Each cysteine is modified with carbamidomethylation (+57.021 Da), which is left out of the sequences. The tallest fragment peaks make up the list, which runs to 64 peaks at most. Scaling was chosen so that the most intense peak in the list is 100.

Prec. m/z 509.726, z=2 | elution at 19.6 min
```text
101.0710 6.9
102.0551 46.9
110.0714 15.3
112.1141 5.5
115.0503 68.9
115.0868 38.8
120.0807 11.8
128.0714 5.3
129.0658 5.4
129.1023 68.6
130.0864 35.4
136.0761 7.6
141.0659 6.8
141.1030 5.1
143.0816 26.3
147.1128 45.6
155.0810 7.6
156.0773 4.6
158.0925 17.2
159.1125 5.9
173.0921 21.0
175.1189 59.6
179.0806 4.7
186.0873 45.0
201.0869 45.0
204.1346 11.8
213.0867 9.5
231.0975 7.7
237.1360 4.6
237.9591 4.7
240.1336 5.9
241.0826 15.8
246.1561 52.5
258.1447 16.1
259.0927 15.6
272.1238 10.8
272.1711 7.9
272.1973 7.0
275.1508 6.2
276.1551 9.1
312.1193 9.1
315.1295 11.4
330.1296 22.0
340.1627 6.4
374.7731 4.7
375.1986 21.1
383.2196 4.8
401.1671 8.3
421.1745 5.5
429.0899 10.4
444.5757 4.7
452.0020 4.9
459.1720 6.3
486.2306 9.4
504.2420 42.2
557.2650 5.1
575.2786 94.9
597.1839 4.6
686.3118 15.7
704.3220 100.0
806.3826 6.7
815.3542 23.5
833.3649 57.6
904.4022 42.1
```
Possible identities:
#1 (carb)-AAEEAEEAR: 0.99
Modifications: carbamylation on the N-terminus; Formula: C39H63N13O19; Taxon: Homo sapiens; Residues whose order the peaks leave open: none
What each peak is: 102.0551 Imm-E; 115.0503 b1; 158.0925 a2; 173.0921 internal-AE-CO; 175.1189 y1; 186.0873 b2; 201.0869 internal-AE; 231.0975 internal-EE-CO; 241.0826 internal-EE-H2O; 246.1561 y2; 259.0927 internal-EE; 312.1193 internal-AEE-H2O; 315.1295 b3; 330.1296 internal-AEE; 375.1986 y3; 401.1671 internal-AEEA; 459.1720 internal-EEAE; 486.2306 y4-H2O; 504.2420 y4; 557.2650 y5-H2O; 575.2786 y5; 686.3118 y6-H2O; 704.3220 y6; 815.3542 y7-H2O; 833.3649 y7; 904.4022 y8

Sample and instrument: Taxonomy: Homo sapiens. Sample details: clinical group: histologically normal; time: adult; material: adrenal gland; extract: basic reversed-phase peptide fractionation; method: basic reversed-phase fractionation, LTQ Orbitrap Velos; fraction: 20. enzyme=trypsin. Fragmentation | HCD.